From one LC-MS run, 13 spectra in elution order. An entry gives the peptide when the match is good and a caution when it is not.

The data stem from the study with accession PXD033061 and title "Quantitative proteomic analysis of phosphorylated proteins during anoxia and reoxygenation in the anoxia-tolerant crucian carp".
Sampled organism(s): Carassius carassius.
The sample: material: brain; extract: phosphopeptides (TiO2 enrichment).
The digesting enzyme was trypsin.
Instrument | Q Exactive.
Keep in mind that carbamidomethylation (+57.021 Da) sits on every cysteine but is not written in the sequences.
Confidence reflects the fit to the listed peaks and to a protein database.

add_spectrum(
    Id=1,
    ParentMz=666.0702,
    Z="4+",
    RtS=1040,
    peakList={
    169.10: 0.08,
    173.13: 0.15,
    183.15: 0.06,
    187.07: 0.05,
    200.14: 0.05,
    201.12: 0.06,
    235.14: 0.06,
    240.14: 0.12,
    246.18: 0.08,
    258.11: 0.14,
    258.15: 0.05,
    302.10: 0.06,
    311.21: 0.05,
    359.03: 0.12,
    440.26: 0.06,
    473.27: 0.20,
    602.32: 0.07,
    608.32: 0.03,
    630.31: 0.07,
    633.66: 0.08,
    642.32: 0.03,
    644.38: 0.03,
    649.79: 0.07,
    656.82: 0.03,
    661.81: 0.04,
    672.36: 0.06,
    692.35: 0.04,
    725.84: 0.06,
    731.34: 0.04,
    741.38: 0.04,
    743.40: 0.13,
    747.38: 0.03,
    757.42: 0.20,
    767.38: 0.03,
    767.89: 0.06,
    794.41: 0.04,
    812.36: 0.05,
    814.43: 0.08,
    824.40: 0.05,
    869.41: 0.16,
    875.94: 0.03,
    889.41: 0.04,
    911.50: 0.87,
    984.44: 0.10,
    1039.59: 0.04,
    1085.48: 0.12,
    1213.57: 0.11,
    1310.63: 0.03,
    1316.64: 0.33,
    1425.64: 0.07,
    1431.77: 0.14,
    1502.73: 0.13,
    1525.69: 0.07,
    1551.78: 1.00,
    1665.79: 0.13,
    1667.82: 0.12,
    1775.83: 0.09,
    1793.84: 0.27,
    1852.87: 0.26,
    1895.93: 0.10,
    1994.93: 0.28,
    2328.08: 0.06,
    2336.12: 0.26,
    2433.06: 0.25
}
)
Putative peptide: KVYIAS(+79.97)PHSS(+79.97)PAHSKPAAAQPTGAK
Reliability: fair, 65%
Lower-ranked matches: KVYIAS(+79.97)PHS(+79.97)SPAHSKPAAAQPTGAK, speculative, 20%; something else, speculative, 15%
Labelled peaks (first sequence): y2-H2O = 200.14; y2-NH3 = 201.12; internal-PAA = 240.14; y3-NH3 = 258.15; y5 = 473.27; b6-H3PO4 = 644.38; parent-NH3^4+ = 661.81; y7 = 672.36; y8 = 743.40; y17-H3PO4^2+ = 794.41; y9 = 814.43; y10 = 911.50; y11 = 1039.59; b23-H2O^2+ = 1213.57; y15 = 1431.77; y17-H2O = 1667.82; y23-H3PO4 = 2336.12

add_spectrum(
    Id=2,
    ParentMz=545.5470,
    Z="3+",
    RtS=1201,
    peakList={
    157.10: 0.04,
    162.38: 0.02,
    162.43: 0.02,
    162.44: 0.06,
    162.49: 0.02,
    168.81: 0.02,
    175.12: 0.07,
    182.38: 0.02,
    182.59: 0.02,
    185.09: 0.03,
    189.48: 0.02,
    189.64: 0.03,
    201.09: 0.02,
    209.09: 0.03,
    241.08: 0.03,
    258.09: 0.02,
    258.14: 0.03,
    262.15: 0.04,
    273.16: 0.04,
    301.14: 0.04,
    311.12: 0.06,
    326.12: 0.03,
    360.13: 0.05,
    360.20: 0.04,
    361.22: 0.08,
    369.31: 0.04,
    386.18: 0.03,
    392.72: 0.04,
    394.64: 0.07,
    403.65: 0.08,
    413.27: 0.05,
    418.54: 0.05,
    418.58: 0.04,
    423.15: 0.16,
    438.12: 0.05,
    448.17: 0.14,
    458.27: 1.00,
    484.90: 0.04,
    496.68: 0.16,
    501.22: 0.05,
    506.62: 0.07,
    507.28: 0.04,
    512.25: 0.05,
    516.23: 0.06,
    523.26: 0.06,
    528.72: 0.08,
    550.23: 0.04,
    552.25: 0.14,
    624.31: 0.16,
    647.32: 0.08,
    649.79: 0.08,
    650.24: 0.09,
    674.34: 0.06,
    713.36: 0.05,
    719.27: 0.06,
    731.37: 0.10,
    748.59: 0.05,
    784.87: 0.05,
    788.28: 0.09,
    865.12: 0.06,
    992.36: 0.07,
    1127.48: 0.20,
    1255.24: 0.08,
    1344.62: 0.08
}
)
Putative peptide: (+42.01)-MHHSDS(+79.97)SGESPVSR
Reliability: fair, 80%
Lower-ranked matches: (+42.01)-MHHSDSS(+79.97)GESPVSR, speculative, 10%; (+42.01)-MHHS(+79.97)DSSGESPVSR, speculative, 5%
Labelled peaks (first sequence): internal-SP-CO = 157.10; y1 = 175.12; internal-SP = 185.09; y2 = 262.15; y5^2+ = 273.16; b2 = 311.12; b6-H3PO4^2+ = 360.13; y3 = 361.22; b7-H3PO4^2+ = 403.65; b3 = 448.17; y4 = 458.27; b9-H3PO4^2+ = 496.68; b5 = 650.24; y7-H2O = 713.36; y7 = 731.37; b9-H3PO4 = 992.36

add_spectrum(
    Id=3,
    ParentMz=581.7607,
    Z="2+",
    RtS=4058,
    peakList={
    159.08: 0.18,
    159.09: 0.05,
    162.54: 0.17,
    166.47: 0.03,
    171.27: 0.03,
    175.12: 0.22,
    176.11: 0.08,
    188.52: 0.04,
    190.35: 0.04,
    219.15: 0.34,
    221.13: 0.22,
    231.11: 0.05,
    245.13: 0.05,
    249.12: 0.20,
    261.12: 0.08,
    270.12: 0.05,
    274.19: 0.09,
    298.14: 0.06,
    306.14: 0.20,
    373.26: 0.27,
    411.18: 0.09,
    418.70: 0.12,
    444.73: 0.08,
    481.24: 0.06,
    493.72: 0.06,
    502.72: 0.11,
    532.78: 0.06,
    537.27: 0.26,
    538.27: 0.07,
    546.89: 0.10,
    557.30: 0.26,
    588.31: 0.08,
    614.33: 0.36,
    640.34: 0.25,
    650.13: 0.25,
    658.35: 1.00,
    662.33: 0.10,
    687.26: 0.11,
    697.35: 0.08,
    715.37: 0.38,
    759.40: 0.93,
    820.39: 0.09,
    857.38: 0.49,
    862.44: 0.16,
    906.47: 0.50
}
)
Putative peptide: SAFTTS(+79.97)DVVR
Reliability: good, 95%
Lower-ranked matches: nothing close
Chemical formula: C46H76N13O20P | Theoretical neutral mass: 1161.5067 Da | Precursor mass error: +0.1 ppm | Bonds covered: 5 of 9
Labelled peaks: b2 = 159.08; y1 = 175.12; internal-FT-CO = 221.13; internal-FT-H2O = 231.11; internal-FT = 249.12; y2 = 274.19; b3 = 306.14; y3 = 373.26; y8-H2O^2+ = 493.72; y8^2+ = 502.72; parent-H3PO4^2+ = 532.78; y5-H3PO4 = 557.30; y6-H3PO4 = 658.35; y7-H3PO4 = 759.40; y7 = 857.38; y8-H3PO4 = 906.47

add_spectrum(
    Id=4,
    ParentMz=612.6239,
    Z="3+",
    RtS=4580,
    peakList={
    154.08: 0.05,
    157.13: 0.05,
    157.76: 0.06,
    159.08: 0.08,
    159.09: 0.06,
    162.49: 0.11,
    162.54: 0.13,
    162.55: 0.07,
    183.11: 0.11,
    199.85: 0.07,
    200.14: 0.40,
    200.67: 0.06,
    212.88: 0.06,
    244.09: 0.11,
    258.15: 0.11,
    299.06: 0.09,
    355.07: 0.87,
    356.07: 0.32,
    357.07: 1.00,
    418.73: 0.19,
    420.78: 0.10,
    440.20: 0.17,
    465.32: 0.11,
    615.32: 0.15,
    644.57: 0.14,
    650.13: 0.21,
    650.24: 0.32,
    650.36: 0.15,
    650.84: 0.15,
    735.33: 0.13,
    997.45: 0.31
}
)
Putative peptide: SAVT(+79.97)PPPKVPS(+79.97)PLEEK
Reliability: fair, 80%
Lower-ranked matches: S(+79.97)AVTPPPKVPS(+79.97)PLEEK, speculative, 10%
Labelled peaks (first sequence): b2 = 159.08; b3 = 258.15; y7^2+ = 440.20

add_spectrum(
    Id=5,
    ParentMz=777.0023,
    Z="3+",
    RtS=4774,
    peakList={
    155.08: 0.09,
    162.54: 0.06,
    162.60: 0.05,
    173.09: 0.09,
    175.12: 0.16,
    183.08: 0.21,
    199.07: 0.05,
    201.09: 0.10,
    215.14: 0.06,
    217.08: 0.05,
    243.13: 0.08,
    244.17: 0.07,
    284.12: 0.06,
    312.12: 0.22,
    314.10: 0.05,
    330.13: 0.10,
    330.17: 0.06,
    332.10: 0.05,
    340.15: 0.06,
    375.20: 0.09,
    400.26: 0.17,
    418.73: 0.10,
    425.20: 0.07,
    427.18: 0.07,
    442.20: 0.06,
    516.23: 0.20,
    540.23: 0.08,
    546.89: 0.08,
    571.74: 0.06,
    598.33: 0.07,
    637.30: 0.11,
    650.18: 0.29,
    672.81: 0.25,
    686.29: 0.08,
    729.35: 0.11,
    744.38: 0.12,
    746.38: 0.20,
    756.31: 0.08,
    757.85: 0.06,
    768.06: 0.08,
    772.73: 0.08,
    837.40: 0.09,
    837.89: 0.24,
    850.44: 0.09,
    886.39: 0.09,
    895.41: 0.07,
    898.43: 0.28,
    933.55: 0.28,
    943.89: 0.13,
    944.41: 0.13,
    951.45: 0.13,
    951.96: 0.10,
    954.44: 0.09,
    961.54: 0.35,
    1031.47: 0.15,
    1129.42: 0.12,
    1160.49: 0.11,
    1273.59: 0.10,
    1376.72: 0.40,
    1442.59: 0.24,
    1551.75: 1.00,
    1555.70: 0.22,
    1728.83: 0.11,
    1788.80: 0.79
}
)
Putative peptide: EAELDSELALESCGEES(+79.97)PKR
Reliability: firm, 99%
Lower-ranked matches: nothing close
Chemical formula: C91H150N25O42PS | Theoretical neutral mass: 2327.9829 Da | Precursor mass error: +1.0 ppm | Bonds covered: 10 of 19
Labelled peaks: a2 = 173.09; y1 = 175.12; b2-H2O = 183.08; internal-SE-H2O = 199.07; b2 = 201.09; internal-EL-CO = 215.14; internal-SE = 217.08; internal-EL = 243.13; b3-H2O = 312.12; b3 = 330.13; internal-SEL = 330.17; y5-NH3^2+ = 340.15; y3 = 400.26; b4-H2O = 425.20; y9-H3PO4^2+ = 516.23; b5-H2O = 540.23; y5-H3PO4 = 598.33; y11-H3PO4^2+ = 637.30; y12-H3PO4^2+ = 672.81; y11^2+ = 686.29; y13-H3PO4^2+ = 729.35; b7-H2O = 756.31; y15-H3PO4^2+ = 837.40; y15^2+ = 886.39; y16^2+ = 943.89; y8-H3PO4 = 944.41; y17-H3PO4^2+ = 951.45; y9-H3PO4 = 1031.47; y9 = 1129.42; y10-H3PO4 = 1160.49; y11-H3PO4 = 1273.59; y12 = 1442.59; y13 = 1555.70; y16-H3PO4 = 1788.80

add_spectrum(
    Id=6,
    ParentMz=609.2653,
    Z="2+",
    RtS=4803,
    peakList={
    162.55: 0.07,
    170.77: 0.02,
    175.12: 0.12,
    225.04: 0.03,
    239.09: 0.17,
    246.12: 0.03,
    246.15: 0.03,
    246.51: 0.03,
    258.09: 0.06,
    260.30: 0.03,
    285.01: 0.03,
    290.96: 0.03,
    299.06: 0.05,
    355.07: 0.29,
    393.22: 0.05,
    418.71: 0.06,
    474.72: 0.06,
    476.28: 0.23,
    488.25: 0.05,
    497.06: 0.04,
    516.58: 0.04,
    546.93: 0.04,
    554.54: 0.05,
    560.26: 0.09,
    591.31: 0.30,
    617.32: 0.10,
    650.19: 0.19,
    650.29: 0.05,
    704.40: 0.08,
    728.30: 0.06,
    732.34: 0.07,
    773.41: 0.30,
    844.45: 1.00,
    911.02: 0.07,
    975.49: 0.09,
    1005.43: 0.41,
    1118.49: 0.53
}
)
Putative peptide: GSMAS(+79.97)LDSTLR
Reliability: firm, 99%
Lower-ranked matches: nothing close
Chemical formula: C45H81N14O21PS | Theoretical neutral mass: 1216.5159 Da | Precursor mass error: +0.1 ppm | Bonds covered: 4 of 10
Labelled peaks: y1 = 175.12; b3-H2O = 258.09; y4 = 476.28; y9-H3PO4^2+ = 488.25; y5 = 591.31; y6 = 704.40; y7-H3PO4 = 773.41; y8-H3PO4 = 844.45; y9-H3PO4 = 975.49

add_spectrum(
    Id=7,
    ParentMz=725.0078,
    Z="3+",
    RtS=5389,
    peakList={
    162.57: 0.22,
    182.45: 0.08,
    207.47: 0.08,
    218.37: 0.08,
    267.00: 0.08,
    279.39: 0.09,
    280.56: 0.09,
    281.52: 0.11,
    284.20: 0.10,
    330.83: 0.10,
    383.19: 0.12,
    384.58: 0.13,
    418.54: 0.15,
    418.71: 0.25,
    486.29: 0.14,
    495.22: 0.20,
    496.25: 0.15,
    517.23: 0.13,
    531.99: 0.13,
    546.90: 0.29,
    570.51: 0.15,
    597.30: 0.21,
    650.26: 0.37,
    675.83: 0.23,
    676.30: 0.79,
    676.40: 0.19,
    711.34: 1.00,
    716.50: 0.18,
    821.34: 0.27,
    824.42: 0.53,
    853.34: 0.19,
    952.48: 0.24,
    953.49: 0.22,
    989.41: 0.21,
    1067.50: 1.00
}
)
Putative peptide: KHSGS(+79.97)LMVSVDQLNTSFSR
Reliability: tentative, 40%
Lower-ranked matches: KHS(+79.97)GSLMVSVDQLNTSFSR, tentative, 40%; KHSGSLMVS(+79.97)VDQLNTSFSR, speculative, 10%
Labelled peaks (first sequence): b9-H2O^2+ = 495.22; y4 = 496.25; y5 = 597.30; y6 = 711.34; b7 = 821.34; y7 = 824.42; y8 = 952.48; b9-H2O = 989.41; y9 = 1067.50

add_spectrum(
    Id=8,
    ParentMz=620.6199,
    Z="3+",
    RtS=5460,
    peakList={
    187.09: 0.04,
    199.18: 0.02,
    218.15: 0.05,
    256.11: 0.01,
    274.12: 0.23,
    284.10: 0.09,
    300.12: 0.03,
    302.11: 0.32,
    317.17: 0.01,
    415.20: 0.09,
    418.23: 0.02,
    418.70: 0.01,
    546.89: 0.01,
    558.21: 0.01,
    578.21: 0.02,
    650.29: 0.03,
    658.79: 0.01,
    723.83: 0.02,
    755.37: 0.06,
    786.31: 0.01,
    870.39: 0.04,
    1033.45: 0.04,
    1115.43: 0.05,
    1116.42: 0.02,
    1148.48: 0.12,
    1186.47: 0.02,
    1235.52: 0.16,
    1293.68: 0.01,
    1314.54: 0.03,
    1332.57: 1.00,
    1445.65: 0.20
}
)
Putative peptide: DWILPSDYDHAEAEAK
Reliability: firm, 99%
Lower-ranked matches: nothing close
Chemical formula: C83H118N20O29 | Theoretical neutral mass: 1858.8374 Da | Precursor mass error: +0.3 ppm | Bonds covered: 10 of 15
Labelled peaks: y2 = 218.15; a2 = 274.12; b2-H2O = 284.10; internal-PSD = 300.12; b2 = 302.11; b3 = 415.20; y4 = 418.23; internal-PSDYD = 578.21; y7 = 755.37; y8 = 870.39; y9 = 1033.45; y10 = 1148.48; y11 = 1235.52; y12 = 1332.57; y13 = 1445.65

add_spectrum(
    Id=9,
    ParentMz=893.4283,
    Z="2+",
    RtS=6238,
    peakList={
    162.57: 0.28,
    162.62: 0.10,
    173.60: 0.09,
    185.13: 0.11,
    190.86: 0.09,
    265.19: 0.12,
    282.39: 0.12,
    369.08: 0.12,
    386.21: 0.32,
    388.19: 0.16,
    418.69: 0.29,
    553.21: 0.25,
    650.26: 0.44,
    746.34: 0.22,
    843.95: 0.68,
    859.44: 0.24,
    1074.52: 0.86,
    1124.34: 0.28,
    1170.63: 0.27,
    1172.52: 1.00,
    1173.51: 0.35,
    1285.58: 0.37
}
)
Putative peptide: TSQALLSQLYQS(+79.97)PNR
Reliability: good, 90%
Lower-ranked matches: nothing close
Chemical formula: C73H121N22O28P | Theoretical neutral mass: 1784.8458 Da | Precursor mass error: -2.1 ppm | Bonds covered: 5 of 14
Labelled peaks: internal-AL = 185.13; y3 = 386.21; b4 = 388.19; y4 = 553.21; y7-H3PO4 = 859.44; y9-H3PO4 = 1074.52; y9 = 1172.52; y10 = 1285.58

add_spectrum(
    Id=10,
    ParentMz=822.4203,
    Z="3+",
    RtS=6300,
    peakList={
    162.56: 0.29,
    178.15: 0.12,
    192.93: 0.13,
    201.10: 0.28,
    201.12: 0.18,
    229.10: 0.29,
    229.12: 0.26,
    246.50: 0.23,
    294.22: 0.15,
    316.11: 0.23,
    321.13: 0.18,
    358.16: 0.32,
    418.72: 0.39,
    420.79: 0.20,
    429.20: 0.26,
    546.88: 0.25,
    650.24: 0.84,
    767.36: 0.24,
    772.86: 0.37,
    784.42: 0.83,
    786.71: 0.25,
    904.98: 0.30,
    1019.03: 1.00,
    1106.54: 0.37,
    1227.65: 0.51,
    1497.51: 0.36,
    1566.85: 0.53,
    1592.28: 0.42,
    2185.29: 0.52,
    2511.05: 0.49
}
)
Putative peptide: LDEAPMIEPLEPDEIKQEAAVK
Reliability: good, 90%
Lower-ranked matches: nothing close
Chemical formula: C108H177N25O38S | Theoretical neutral mass: 2464.2407 Da | Precursor mass error: -0.7 ppm | Bonds covered: 6 of 21
Labelled peaks: a2 = 201.12; b2 = 229.12; internal-DEA = 316.11; b3 = 358.16; b4 = 429.20; y16^2+ = 904.98; y18^2+ = 1019.03; y11 = 1227.65; y14 = 1566.85

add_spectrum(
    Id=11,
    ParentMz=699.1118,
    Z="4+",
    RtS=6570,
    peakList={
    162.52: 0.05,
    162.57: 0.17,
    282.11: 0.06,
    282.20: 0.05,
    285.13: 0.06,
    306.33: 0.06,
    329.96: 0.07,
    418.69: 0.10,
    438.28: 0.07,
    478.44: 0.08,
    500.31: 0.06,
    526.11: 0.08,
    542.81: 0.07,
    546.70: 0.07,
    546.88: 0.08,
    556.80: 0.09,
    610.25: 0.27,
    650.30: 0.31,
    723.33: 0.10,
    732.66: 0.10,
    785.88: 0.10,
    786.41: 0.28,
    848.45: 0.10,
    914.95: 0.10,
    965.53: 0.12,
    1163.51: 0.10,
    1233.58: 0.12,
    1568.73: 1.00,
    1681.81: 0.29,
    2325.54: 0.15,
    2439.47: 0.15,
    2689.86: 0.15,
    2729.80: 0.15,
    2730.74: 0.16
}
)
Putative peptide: IKEHTLGSVFIPTHFYSIISSCEK
Reliability: good, 90%
Lower-ranked matches: nothing close
Chemical formula: C128H197N31O37S | Theoretical neutral mass: 2792.4207 Da | Precursor mass error: -0.9 ppm | Bonds covered: 6 of 23
Labelled peaks: internal-HF = 285.13; b10^2+ = 556.80; y5 = 610.25; y6 = 723.33; b8-H2O = 848.45; y15^2+ = 914.95; b9 = 965.53; y10 = 1233.58; y13 = 1568.73; y14 = 1681.81

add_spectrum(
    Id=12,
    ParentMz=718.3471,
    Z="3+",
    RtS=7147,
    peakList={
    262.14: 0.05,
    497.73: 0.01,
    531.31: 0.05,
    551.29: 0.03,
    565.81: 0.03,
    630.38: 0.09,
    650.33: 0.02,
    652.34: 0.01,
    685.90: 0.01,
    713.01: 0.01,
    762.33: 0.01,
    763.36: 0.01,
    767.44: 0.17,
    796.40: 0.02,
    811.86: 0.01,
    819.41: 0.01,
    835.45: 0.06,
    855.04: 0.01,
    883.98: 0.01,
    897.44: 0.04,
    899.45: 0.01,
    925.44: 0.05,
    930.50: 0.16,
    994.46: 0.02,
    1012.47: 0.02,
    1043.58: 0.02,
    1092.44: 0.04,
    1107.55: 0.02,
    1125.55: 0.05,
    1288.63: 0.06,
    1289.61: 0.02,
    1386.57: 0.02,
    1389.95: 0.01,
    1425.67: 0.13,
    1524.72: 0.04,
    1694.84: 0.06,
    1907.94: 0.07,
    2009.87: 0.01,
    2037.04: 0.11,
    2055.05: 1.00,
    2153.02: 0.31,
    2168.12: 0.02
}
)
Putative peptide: (-17.03)-QRTLS(+79.97)TSGESLYHVLGVDK
Reliability: tentative, 40%
Lower-ranked matches: (-17.03)-QRT(+79.97)LSTSGESLYHVLGVDK, speculative, 30%; (-17.03)-QRTLST(+79.97)SGESLYHVLGVDK, speculative, 10%; (-17.03)-QRTLSTS(+79.97)GESLYHVLGVDK, speculative, 10%
Labelled peaks (first sequence): y2 = 262.14; y5 = 531.31; b5-H3PO4 = 551.29; y10^2+ = 565.81; y6 = 630.38; y12-NH3^2+ = 650.33; b6-H3PO4 = 652.34; b13^2+ = 762.33; y7 = 767.44; b8-H3PO4 = 796.40; b14^2+ = 811.86; b15-H3PO4^2+ = 819.41; b9-H3PO4 = 925.44; y8 = 930.50; b10-H3PO4 = 1012.47; y9 = 1043.58; b10-H2O = 1092.44; b11-H3PO4 = 1125.55; b12 = 1386.57; b13-H3PO4 = 1425.67; b16-H3PO4 = 1694.84; parent = 2153.02

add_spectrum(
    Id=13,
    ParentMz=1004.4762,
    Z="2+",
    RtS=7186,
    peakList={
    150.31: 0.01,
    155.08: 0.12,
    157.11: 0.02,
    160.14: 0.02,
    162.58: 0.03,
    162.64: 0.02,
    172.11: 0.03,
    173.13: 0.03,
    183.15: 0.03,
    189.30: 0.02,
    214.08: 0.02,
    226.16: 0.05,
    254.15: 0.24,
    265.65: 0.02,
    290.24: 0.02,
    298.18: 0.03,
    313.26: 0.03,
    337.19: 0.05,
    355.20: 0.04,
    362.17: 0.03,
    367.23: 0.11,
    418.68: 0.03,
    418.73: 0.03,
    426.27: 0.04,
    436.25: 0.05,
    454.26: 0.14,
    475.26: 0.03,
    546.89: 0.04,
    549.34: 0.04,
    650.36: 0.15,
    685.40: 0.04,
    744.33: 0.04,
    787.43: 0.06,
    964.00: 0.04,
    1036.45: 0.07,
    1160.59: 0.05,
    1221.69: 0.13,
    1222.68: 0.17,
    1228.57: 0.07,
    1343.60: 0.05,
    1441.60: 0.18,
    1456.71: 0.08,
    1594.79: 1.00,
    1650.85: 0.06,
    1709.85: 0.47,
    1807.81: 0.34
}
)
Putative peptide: SLPGVLSGSSSPHLGTAYT(+79.97)P
Reliability: fair, 70%
Lower-ranked matches: SLPGVLSGSSSPHLGT(+79.97)AYTP, speculative, 15%; something else, speculative, 15%
Labelled peaks (first sequence): a2 = 173.13; internal-PGV = 254.15; b3 = 298.18; b4-H2O = 337.19; b4 = 355.20; y3-H3PO4 = 362.17; internal-LPGV = 367.23; b5-H2O = 436.25; b5 = 454.26; b6-H2O = 549.34; y9 = 1036.45; y14-H3PO4 = 1343.60; y14 = 1441.60; y15-H3PO4 = 1456.71; y18-H3PO4 = 1709.85; y18 = 1807.81